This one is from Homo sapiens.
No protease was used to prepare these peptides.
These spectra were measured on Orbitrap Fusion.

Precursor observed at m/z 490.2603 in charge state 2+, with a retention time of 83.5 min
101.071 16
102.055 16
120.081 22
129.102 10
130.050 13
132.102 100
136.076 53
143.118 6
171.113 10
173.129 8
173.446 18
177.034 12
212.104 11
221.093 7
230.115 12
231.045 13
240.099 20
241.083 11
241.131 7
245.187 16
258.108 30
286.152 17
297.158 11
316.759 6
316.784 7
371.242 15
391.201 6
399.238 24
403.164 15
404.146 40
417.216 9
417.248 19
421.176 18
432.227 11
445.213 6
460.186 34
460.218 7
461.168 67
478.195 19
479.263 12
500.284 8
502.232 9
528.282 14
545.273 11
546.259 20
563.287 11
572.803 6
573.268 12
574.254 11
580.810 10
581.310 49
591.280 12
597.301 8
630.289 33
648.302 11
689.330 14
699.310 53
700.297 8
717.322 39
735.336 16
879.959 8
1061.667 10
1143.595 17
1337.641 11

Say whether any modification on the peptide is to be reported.
No, none to report.

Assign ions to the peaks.
132.102: y1 +I, 245.187: y2 +I, 258.108: b2 +QE, 421.176: b3 +Y, 478.195: b4 +G, 591.280: b5 +L, 648.302: b6 +G, 735.336: b7 +S, 240.099: b2-H2O, 241.083: b2-NH3, 403.164: b3-H2O, 404.146: b3-NH3, 460.186: b4-H2O, 461.168: b4-NH3, 573.268: b5-H2O, 574.254: b5-NH3, 630.289: b6-H2O, 717.322: b7-H2O, 101.071: a1, 230.115: a2, 563.287: a5, 143.118: internal GL-CO, 171.113: internal GL, 221.093: internal YG, 391.201: internal YGLG, 102.055: Imm-E, 136.076: Imm-Y

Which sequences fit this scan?
QEYGLGSII (prob. 0.99)

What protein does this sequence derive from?
Nuclear envelope integral membrane protein 1 (NEMP1, O14524), residues 406 to 414.

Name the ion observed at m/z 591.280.
At m/z 591.280 the ion is b5, which denotes the first 5 residues (QEYGL), charge 1+.

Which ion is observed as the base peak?
The peak at m/z 132.102 belongs to y1, i.e. the last residue (I), charge 1+.